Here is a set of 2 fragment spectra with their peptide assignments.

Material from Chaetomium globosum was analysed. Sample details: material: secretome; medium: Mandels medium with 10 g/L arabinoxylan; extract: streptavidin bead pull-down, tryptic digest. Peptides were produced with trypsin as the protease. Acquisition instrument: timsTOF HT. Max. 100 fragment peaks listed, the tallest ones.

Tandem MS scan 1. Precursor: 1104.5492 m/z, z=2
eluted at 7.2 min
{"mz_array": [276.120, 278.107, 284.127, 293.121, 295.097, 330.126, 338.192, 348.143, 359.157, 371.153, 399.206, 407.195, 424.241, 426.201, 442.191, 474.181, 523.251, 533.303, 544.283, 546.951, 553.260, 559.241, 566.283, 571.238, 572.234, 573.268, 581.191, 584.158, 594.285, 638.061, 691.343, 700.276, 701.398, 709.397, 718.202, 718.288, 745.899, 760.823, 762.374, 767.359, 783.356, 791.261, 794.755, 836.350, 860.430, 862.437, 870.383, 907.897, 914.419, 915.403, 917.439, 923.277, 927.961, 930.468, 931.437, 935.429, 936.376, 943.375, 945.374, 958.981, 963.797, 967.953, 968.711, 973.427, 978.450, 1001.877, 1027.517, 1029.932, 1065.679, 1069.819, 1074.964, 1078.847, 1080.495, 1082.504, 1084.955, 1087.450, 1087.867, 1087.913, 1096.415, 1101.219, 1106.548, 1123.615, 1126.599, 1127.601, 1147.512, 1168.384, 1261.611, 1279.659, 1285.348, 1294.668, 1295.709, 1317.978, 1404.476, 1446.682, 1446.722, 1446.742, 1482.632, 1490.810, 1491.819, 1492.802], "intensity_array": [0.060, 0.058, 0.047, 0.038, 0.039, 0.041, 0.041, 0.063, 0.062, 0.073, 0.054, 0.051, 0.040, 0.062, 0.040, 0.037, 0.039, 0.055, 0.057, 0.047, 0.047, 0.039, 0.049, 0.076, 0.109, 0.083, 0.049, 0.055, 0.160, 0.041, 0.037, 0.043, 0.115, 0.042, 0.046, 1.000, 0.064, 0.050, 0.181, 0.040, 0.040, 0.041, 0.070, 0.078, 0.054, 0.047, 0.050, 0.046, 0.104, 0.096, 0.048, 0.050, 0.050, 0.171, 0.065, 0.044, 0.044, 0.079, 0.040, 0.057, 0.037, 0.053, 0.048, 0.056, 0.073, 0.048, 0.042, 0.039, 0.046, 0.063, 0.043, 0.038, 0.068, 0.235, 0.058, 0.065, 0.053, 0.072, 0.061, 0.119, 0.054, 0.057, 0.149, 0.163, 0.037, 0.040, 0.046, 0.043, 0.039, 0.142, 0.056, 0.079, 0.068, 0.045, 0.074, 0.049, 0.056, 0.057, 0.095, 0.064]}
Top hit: DAAPAPAPAPAPVPAPVPDGTAEE
ID confidence: high, 90%
PTMs: none
Formula: C98H150N24O34
Monoisotopic mass: 2207.0746 Da
Precursor error: +4.2 ppm
Matched intensity: 41%
Cleavages seen: 11 of 23
Protein: threonine--tRNA ligase (CHGG_00402, Q2HHA2)
Protein's organism: Chaetomium globosum
Measured neutral mass: 2207.084 Da
Cleavage: one end was not made by the enzyme
Annotated peaks: 330.13 (y3-H2O) | 348.14 (y3) | 359.16 (internal GTAE) | 426.20 (b5) | 442.19 (internal PDGTA) | 523.25 (b6) | 571.24 (internal PDGTAE) | 594.29 (b7) | 691.34 (b8) | 700.28 (y7-H2O) | 718.29 (y7) | 762.37 (b9) | 914.42 (y9) | 930.47 (b11) | 1027.52 (b12) | 1082.50 (y11) | 1126.60 (b13) | 1127.60 (b13 isotope) | 1294.67 (b15) | 1446.72 (y15) | 1490.81 (b17) | 1491.82 (b17 isotope)

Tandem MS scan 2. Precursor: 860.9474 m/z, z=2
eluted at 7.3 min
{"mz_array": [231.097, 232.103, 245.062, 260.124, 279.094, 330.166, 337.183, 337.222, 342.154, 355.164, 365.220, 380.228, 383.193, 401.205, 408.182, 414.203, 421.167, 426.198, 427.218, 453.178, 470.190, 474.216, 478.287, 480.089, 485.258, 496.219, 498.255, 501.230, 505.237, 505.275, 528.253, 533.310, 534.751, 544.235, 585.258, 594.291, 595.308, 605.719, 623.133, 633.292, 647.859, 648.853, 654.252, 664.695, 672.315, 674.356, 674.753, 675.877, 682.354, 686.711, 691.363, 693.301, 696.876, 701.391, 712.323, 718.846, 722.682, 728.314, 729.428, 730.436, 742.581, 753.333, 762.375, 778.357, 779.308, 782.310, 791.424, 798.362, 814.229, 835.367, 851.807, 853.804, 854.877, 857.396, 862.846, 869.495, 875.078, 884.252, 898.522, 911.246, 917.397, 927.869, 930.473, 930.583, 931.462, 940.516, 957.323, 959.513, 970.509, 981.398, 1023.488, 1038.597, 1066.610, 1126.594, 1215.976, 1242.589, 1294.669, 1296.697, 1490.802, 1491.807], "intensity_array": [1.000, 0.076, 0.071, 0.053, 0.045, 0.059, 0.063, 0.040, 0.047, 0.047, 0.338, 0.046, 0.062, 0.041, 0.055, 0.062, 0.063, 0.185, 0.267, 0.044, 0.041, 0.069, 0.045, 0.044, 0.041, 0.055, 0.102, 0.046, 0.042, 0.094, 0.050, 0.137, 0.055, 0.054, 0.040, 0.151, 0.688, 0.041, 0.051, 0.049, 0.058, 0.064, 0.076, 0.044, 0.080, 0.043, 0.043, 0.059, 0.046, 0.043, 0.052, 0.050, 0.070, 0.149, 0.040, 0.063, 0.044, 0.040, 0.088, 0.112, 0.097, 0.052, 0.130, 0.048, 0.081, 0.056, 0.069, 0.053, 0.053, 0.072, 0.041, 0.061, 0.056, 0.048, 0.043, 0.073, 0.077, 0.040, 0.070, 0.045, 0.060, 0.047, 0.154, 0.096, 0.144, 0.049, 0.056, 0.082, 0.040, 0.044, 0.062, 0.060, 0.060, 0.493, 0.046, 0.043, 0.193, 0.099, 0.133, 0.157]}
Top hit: DAAPAPAPAPAPVPAPVPD
ID confidence: very high, 99%
PTMs: none
Formula: C79H121N19O24
Monoisotopic mass: 1719.8832 Da
Precursor error: -1.7 ppm
Matched intensity: 50%
Cleavages seen: 10 of 18
Protein: threonine--tRNA ligase (CHGG_00402, Q2HHA2)
Protein's organism: Chaetomium globosum
Measured neutral mass: 1719.880 Da
Cleavage: one end was not made by the enzyme
Annotated peaks: 231.10 (y2) | 330.17 (y3) | 355.16 (b4) | 365.22 (internal PAPV) | 408.18 (b5-H2O) | 426.20 (b5) | 427.22 (y4) | 498.26 (y5) | 505.24 (b6-H2O) | 505.28 (internal PAPAPA) | 533.31 (internal PAPAPV) | 594.29 (b7) | 595.31 (y6) | 762.38 (b9) | 791.42 (y8) | 930.47 (b11) | 959.51 (y10) | 1126.59 (b13) | 1294.67 (b15) | 1490.80 (b17) | 1491.81 (b17 isotope)